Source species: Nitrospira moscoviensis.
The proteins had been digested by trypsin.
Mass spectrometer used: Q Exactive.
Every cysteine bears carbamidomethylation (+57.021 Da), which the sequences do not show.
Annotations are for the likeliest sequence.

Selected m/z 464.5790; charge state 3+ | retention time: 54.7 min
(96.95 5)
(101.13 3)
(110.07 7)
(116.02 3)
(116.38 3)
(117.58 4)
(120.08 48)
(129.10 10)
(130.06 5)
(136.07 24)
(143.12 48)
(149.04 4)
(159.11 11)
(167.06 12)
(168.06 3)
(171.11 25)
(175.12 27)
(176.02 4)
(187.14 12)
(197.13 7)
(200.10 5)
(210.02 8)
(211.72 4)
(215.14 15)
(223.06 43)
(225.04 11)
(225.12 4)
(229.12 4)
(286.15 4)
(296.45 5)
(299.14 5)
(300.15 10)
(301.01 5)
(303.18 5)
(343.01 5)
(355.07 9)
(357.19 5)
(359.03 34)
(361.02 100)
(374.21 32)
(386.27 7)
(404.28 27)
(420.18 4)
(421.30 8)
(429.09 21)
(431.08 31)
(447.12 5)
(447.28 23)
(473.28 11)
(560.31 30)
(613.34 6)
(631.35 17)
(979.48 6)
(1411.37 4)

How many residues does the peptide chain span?
Peptide length = 14 residues.

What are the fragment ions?
y1 175.12
y2 303.18
y3 374.21
y4 473.28
y5 560.31
y6 631.35
b2 171.11
b3 300.15
y2-NH3 286.15
y3-NH3 357.19
y6-H2O 613.34
a2 143.12
imm(F) 120.08

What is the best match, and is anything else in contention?
AVEIGSGFASVAQR
Confidence: 99%
Could also be: none

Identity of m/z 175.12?
It is y1 at m/z 175.12: the last residue (R), charge 1+.